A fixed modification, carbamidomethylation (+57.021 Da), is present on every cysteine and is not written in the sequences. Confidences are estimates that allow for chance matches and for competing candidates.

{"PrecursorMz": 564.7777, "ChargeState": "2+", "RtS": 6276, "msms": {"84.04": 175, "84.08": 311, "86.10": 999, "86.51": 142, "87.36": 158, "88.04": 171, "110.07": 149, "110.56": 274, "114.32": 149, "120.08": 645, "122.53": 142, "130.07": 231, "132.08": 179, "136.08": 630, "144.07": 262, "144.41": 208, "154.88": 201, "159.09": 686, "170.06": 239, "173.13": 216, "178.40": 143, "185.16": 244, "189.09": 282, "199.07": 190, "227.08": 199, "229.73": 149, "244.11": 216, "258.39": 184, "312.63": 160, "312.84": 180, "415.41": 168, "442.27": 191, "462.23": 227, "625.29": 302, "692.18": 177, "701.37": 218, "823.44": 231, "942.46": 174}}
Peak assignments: 86.10 (imm L/I), 159.09 (imm W), 120.08 (imm F), 136.08 (imm Y), 625.29 (y5), 462.23 (y4), 244.11 (b2), 942.46 (y8), 88.04 (imm D)
Leading candidate: WGLFYATRD
Confidence: firm
PTMs: none | Monoisotopic mass: 1127.5400 Da | Precursor error: +0.8 ppm | Bonds covered: 4 of 8 | Protein's organism: Sparus aurata | Precursor neutral mass: 1127.541 Da

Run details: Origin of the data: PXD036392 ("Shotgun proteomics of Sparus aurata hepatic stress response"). The sample was prepared from Sparus aurata. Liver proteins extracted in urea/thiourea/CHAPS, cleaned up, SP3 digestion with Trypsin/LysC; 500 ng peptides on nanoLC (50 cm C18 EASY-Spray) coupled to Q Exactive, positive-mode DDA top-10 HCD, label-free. Recorded for this sample: material: liver; trial: overcrowding; time: 54 days. The proteins underwent trypsin digestion. Spectrometer: Q Exactive.